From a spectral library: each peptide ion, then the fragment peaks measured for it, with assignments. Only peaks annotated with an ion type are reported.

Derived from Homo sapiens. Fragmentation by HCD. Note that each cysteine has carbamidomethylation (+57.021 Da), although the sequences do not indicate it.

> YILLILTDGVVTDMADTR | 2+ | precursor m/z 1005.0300
136.076 15 imm Y
276.166 71 y2
277.155 36 b2
340.261 16 internal ILL
390.239 95 b3
475.328 27 a4
503.326 66 b4
593.271 26 y5
616.403 93 b5
708.302 29 y6
809.354 94 y7
908.423 100 y8
1064.515 27 y10
1179.521 34 y11
1280.590 73 y12
Confidence: highly likely, 90%